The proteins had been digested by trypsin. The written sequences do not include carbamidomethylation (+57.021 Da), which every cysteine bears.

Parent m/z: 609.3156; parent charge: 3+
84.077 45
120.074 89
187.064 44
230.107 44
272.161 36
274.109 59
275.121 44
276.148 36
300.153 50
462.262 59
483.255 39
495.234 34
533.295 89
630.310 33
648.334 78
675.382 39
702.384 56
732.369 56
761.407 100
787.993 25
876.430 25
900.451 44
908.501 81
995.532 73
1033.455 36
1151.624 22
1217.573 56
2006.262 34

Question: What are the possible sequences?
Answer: FVGEIEGVSFIDASVEK (very high)

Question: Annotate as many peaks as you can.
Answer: DAS internal (274.109) | y2 (276.148) | y4 (462.262) | y5 (533.295) | y6-H2O (630.310) | y6 (648.334) | b7 (732.369) | y7 (761.407) | b9-H2O (900.451) | y8 (908.501) | y9 (995.532) | y11 (1151.624)

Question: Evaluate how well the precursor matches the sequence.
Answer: Calc. m/z 609.3121, error +5.7 ppm.

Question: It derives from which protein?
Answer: COP-associated protein (copP, Q9ZM70, Helicobacter pylori), residues 22 to 38.

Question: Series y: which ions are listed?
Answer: y2, y4, y5, y6, y7, y8, y9 and y11.